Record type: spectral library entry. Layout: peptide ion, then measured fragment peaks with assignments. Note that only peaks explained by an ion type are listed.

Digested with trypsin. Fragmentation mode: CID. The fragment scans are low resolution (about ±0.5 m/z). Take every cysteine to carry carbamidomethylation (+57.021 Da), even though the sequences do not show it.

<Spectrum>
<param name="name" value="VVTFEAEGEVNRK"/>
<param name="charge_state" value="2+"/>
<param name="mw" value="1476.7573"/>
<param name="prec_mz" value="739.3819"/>
<mz_values>282.2 300.3 303.2 400.3 417.3 429.2 447.4 451.9 498.3 499.3 507.4 516.3 517.3 548.3 558.2 576.3 589.9 645.4 646.4 647.4 702.4 703.4 758.4 776.4 813.5 831.5 832.4 833.4 884.4 885.5 886.4 902.5 903.5 944.5 962.5 963.4 1013.5 1014.6 1015.5 1031.5 1032.5 1178.6 1179.5 1262.6 1263.6 1279.6 1280.6</mz_values>
<intensity_values>6 4 5 4 11 6 5 13 6 9 15 63 15 8 10 12 41 19 6 7 14 4 7 7 9 62 28 10 5 13 5 100 49 4 6 4 10 13 4 46 30 22 15 4 3 31 17</intensity_values>
<ann>"b3-H2O" "b3" "y2" "y3-NH3" "y3" "b4-H2O" "b4" "y8^2+" "y4-H2O" "y4-NH3" "y9-H2O^2+" "y4" "y4 13C" "a5" "b5-H2O" "b5" "y10^2+" "y5" "y5 13C" "b6" "y6" "y6 13C" "b7-H2O" "b7" "y7-H2O" "y7" "y7 13C" "b8" "y8-H2O" "y8-NH3" "y8-NH3 13C" "y8" "y8 13C" "b9-H2O" "b9" "b9 13C" "y9-H2O" "y9-NH3" "y9-NH3 13C" "y9" "y9 13C" "y10" "y10 13C" "y11-NH3" "y11-NH3 13C" "y11" "y11 13C"</ann>
</Spectrum>
Posterior probability: 99%

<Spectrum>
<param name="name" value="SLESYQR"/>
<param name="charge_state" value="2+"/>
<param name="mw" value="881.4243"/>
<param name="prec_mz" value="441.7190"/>
<mz_values>173.1 175.1 201.1 303.2 466.3 467.3 553.3 554.4 664.3 682.3 683.3</mz_values>
<intensity_values>28 4 24 5 9 1 40 7 10 100 13</intensity_values>
<ann>"a2" "y1" "b2" "y2" "y3" "y3 13C" "y4" "y4 13C" "y5-H2O" "y5" "y5 13C"</ann>
</Spectrum>
Posterior probability: 99%

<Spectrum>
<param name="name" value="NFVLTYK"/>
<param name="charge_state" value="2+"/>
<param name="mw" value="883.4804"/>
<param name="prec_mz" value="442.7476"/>
<mz_values>234.1 262.1 310.2 361.3 362.2 506.3 524.3 525.3 558.3 623.4 624.4 721.4 770.5 771.5</mz_values>
<intensity_values>31 18 5 13 1 3 42 7 2 100 18 3 3 1</intensity_values>
<ann>"a2" "b2" "y2" "b3" "b3 13C" "y4-H2O" "y4" "y4 13C" "b5-NH3" "y5" "y5 13C" "b6-NH3" "y6" "y6 13C"</ann>
</Spectrum>
Posterior probability: 99%

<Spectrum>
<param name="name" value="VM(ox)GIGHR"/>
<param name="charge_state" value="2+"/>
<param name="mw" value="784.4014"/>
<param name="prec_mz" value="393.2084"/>
<mz_values>175.1 241.7 247.1 270.1 304.2 369.2 417.3 482.3 483.3 539.2 540.3 611.3 686.3 687.4</mz_values>
<intensity_values>8 3 13 3 7 9 3 8 2 100 21 3 5 2</intensity_values>
<ann>"y1" "y4^2+" "b2" "y5^2+" "b3" "y3" "b4" "y4" "y4 13C" "y5" "y5 13C" "b6" "y6" "y6 13C"</ann>
</Spectrum>
Posterior probability: 99%

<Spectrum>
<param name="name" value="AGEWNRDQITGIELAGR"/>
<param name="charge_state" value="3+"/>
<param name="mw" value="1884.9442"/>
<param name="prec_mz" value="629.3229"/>
<mz_values>232.2 303.2 408.9 416.3 417.4 444.3 465.4 470.5 479.4 536.0 545.4 546.4 658.5 659.5 665.1 671.6 715.5 716.5 721.9 727.1 736.1 792.6 811.4 815.2 816.5 817.5 828.2 929.6 930.6 957.5 958.6 1070.6 1071.6</mz_values>
<intensity_values>6 16 16 42 10 7 10 21 34 46 98 26 31 10 9 40 100 37 17 14 50 25 5 44 99 34 47 9 7 21 12 18 11</intensity_values>
<ann>"y2" "y3" "y8^2+" "y4" "y4 13C" "b4" "y9^2+" "b8-H2O^2+" "b8^2+" "b9^2+" "y5" "y5 13C" "y6" "y6 13C" "y12^2+" "b12^2+" "y7" "y7 13C" "y13^2+" "b13-H2O^2+" "b13^2+" "b14^2+" "b7-H2O" "y14^2+" "y8" "y8 13C" "b15^2+" "y9" "y9 13C" "b8" "b8 13C" "b9" "b9 13C"</ann>
</Spectrum>
Posterior probability: 99%

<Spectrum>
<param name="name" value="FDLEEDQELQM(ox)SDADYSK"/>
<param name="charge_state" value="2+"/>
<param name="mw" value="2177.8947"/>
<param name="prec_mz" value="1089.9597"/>
<mz_values>397.2 477.2 512.2 583.3 584.2 616.2 634.3 731.4 749.3 767.3 785.3 786.4 877.4 878.5 914.4 932.4 933.4 1006.4 1007.4 1119.5 1120.6 1173.5 1174.5 1230.5 1247.5 1248.6 1302.6 1303.7 1377.6 1394.5 1395.6 1413.6 1430.6 1431.6 1528.7 1545.6 1546.6 1596.5 1667.7 1668.7 1674.7 1675.7 1782.8 1783.7 1803.7</mz_values>
<intensity_values>17 7 17 41 14 11 7 9 12 7 72 19 14 8 7 100 38 41 16 30 14 88 42 9 30 22 44 25 8 21 17 21 26 11 7 37 28 10 10 9 24 23 14 12 8</intensity_values>
<ann>"y3" "a4" "y4" "y5" "y5 13C" "b5-H2O" "b5" "b6-H2O" "b6" "y7-H2O" "y7" "y7 13C" "b7" "b7 13C" "y8-H2O" "y8" "y8 13C" "b8" "b8 13C" "b9" "b9 13C" "y10" "y10 13C" "b10-NH3" "b10" "b10 13C" "y11" "y11 13C" "b11-NH3" "b11" "b11 13C" "y12-NH3" "y12" "y12 13C" "y13-NH3" "y13" "y13 13C" "b13" "b14" "b14 13C" "y14" "y14 13C" "b15" "b15 13C" "y15"</ann>
</Spectrum>
Posterior probability: 90%